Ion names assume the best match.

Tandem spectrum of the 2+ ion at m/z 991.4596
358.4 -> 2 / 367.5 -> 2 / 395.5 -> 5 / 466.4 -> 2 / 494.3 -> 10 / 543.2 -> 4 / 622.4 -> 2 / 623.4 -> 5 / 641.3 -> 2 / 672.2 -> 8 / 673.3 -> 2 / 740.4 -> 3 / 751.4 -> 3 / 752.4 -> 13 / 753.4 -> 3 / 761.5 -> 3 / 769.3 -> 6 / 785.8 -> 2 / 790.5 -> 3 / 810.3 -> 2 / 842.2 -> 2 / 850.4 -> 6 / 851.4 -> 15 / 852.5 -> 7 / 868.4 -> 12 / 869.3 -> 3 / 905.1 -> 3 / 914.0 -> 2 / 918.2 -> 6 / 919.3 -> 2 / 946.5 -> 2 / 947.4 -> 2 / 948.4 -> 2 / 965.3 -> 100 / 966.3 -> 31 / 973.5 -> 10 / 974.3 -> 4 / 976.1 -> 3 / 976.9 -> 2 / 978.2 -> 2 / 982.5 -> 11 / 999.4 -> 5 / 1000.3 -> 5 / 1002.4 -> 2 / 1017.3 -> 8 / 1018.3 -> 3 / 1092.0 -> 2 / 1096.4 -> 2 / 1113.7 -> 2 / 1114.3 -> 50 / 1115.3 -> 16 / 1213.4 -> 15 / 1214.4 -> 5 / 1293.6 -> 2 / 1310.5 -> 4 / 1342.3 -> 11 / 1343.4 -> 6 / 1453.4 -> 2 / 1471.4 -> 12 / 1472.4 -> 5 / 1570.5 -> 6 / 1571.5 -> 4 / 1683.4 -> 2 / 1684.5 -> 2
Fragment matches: y4 (543.2) | y5 (672.2) | y8 (965.3) | y9 (1114.3) | y10 (1213.4) | y11 (1342.3) | y12 (1471.4) | y13 (1570.5) | y13++ (785.8) | y14++ (842.2) | b7 (769.3) | b8 (868.4) | b9 (1017.3) | b12 (1310.5) | y8-H2O (947.4) | b5-NH3 (494.3) | b6-NH3 (623.4) | b7-H2O (751.4) | b7-NH3 (752.4) | b8-NH3 (851.4) | b9-H2O (999.4) | b9-NH3 (1000.3) | b12-NH3 (1293.6) | prec-H2O++ (982.5) | y5 M+1 (673.3) | b7-NH3 M+1 (753.4) | b8-NH3 M+1 (852.5) | b8 M+1 (869.3) | y8 M+1 (966.3) | b9 M+1 (1018.3) | y9 M+1 (1115.3) | y10 M+1 (1214.4) | y11 M+1 (1343.4) | y12 M+1 (1472.4) | y13 M+1 (1571.5)
Proposed sequence: QAVIVEEVC[+45.9877]PPVESYHH - secure, 99%
Modified residues: methylthio (MMTS) blocking on C9; Formula: C87H132N22O27S2; Precursor error: -1.4 ppm; Bond coverage: 9 of 16; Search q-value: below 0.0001; Source protein: Cuticular protein (BEMITA_LOCUS8141, A0A9P0F2L7); Location: 381-397; Taxon: Bemisia tabaci

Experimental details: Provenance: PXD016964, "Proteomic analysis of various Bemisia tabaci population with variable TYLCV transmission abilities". Source species: Bemisia tabaci. Sample details: material: whole adult insects; medium: cotton seedlings. Protein cleavage by trypsin. Measured on LTQ Orbitrap Velos. MS2 resolution: low (0.5 m/z tolerance).